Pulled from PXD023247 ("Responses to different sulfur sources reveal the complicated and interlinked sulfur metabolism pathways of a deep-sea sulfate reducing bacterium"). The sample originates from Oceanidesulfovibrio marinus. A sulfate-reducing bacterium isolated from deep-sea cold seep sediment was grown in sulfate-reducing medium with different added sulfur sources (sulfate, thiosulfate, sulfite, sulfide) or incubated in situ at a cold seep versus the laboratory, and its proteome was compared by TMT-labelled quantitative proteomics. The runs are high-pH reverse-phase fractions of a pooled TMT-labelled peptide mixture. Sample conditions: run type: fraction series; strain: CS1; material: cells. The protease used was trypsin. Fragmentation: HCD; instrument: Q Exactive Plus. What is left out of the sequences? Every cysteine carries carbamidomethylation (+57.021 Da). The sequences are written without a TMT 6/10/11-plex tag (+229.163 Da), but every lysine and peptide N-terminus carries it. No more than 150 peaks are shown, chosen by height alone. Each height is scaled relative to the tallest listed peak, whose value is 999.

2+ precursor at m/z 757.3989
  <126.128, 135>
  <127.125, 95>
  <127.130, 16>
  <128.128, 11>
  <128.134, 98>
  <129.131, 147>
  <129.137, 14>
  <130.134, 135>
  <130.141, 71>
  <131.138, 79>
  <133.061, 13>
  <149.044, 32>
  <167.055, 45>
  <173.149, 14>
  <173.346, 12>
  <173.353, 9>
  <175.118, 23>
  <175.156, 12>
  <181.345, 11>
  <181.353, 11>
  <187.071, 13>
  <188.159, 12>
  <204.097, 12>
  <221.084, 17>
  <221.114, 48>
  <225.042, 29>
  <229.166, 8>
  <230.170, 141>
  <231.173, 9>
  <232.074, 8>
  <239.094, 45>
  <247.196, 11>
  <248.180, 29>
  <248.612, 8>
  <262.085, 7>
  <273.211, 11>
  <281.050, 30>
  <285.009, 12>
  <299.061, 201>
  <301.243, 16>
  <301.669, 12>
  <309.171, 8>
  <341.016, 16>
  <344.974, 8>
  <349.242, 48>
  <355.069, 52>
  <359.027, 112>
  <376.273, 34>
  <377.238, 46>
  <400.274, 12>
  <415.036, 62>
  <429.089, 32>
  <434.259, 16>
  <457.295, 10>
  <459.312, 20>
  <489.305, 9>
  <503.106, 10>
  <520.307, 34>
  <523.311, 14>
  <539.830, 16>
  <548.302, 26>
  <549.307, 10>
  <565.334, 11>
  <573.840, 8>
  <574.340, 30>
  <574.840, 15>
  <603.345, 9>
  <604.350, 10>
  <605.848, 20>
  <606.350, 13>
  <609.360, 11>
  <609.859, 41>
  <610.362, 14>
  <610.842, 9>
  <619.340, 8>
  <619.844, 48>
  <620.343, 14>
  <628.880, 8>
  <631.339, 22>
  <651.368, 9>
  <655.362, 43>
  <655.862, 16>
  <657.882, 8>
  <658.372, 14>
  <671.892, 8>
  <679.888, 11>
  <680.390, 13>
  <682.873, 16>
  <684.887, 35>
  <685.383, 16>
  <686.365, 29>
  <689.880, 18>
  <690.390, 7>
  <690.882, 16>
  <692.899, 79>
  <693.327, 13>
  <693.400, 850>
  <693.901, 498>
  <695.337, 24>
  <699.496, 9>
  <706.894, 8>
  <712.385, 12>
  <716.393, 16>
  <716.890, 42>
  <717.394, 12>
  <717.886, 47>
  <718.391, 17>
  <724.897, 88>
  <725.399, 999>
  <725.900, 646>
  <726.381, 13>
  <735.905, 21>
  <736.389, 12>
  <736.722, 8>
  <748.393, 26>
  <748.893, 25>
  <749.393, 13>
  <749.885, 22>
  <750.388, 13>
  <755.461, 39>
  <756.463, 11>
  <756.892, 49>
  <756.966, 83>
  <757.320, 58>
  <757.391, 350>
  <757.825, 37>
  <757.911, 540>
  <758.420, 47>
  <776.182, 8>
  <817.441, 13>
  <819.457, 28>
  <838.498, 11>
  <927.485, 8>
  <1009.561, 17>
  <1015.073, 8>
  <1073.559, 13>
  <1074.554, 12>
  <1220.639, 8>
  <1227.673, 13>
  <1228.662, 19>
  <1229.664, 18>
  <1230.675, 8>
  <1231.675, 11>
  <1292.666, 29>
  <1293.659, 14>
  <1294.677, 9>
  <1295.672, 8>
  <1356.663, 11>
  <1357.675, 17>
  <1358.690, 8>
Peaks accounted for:
m/z 725.40: parent-CH4SO 2+
m/z 725.90: parent-CH4SO 2+ 13C
m/z 129.13: reporter ion
m/z 230.17: tag ion
m/z 126.13: reporter ion
m/z 130.13: reporter ion
m/z 128.13: reporter ion
m/z 127.13: reporter ion
m/z 131.14: reporter ion
m/z 130.14: reporter ion
m/z 349.24: a1
m/z 377.24: b1
m/z 755.46: y5-CH4SO
m/z 376.27: y1
m/z 520.31: a3
m/z 819.46: y5
m/z 548.30: b3
m/z 748.39: parent-H2O 2+
m/z 748.89: parent-H2O 2+ 13C
m/z 695.34: b4
m/z 631.34: b4-CH4SO
m/z 459.31: y2-CH4SO
m/z 434.26: b2
m/z 127.13: reporter ion
m/z 129.14: reporter ion
m/z 523.31: y2
m/z 1073.56: y8-CH4SO
m/z 749.39: parent-H2O 2+ 13C2
m/z 1074.55: y8-CH4SO 13C
m/z 756.46: y5-CH4SO 13C
m/z 128.13: reporter ion
m/z 549.31: b3 13C
m/z 231.17: tag ion 13C
m/z 651.37: y3
m/z 927.49: b7-CH4SO
Top hit: FGNM[+15.9949]PAQM[+15.9949]K
Match confidence: strong, 90%
Elemental formula: C60[13C]8H110N14[15N]2O18S2
Calculated monoisotopic mass: 1512.7835 Da
Bond coverage: 7 of 8
Order taken from the database: P5-A6